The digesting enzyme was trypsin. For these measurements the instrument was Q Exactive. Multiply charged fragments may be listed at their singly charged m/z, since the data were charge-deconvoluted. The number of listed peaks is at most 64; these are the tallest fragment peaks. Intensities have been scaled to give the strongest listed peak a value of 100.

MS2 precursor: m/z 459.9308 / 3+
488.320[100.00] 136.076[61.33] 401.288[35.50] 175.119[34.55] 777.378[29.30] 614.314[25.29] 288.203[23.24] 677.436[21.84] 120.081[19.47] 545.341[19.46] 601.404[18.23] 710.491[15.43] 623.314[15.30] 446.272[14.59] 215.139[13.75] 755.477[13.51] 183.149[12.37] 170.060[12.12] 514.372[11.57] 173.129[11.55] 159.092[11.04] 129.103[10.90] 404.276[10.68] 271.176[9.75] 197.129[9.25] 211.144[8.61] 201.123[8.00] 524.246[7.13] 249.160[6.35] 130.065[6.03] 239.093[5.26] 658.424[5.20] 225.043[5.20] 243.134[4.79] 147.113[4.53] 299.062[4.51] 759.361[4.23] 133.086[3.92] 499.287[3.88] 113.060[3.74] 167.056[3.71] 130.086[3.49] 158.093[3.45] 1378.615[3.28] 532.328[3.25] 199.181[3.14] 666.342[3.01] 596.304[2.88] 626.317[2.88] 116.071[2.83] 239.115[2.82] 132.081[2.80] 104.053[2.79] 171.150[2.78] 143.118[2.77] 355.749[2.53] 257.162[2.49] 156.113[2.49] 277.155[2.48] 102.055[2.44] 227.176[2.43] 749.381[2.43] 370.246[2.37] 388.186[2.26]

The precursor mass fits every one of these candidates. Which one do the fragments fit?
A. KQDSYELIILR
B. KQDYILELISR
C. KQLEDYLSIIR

Option C. Counting the matched b and y ions gives 5 for A, 3 for B and 10 for C.

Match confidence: near certain
Explained peaks: y1 at 175.119, y2 at 288.203, y3 at 401.288, y4 at 488.320, y5 at 601.404, b2 at 257.162, b3 at 370.246, b4 at 499.287, b5 at 614.314, b6 at 777.378, y1-NH3 at 158.093, y2-NH3 at 271.176, b2-H2O^2 at 120.081, b5-H2O at 596.304, b6-H2O at 759.361, a6 at 749.381, int LS-CO at 173.129, int II-CO at 199.181, int LS at 201.123, int LE-CO at 215.139, int II at 227.176, int LE at 243.134, int YL-CO at 249.160, int YL at 277.155, imm E at 102.055, imm Y at 136.076